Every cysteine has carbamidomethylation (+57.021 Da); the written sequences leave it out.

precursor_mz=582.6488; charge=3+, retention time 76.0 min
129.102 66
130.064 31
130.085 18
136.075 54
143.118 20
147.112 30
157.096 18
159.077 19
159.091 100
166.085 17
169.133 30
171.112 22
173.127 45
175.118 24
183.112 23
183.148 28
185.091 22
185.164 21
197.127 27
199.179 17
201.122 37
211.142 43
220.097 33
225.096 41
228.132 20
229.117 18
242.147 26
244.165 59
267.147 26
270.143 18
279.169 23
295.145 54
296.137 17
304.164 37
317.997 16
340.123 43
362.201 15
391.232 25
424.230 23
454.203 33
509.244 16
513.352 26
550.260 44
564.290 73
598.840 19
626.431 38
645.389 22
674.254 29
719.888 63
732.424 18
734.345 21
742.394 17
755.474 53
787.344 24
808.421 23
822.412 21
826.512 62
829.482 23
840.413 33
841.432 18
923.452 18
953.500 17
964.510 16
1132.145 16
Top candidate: SHDPLPSWAELLRPK 99%
Formula: C80H124N22O22; Monoisotopic mass: 1744.9261 Da; Error: -0.8 ppm; Explained intensity: 32%; Bond coverage: 10 of 14; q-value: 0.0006; Taxon: Homo sapiens
Ion assignments: 147.112 [y1] | 244.165 [y2] | 513.352 [y4] | 626.431 [y5] | 755.474 [y6] | 826.512 [y7] | 598.840 [y10²⁺] | 225.096 [b2] | 340.123 [b3] | 550.260 [b5] | 734.345 [b7] | 129.102 [y1-H2O] | 130.085 [y1-NH3] | 159.091 [imm(W)]

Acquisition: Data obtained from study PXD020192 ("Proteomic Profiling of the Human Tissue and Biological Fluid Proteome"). Sample origin: Homo sapiens. Sample details: material: medulla oblongata; clinical group: normal. Digested with trypsin. The fragmentation method was HCD, and the measurements were made on Q Exactive HF.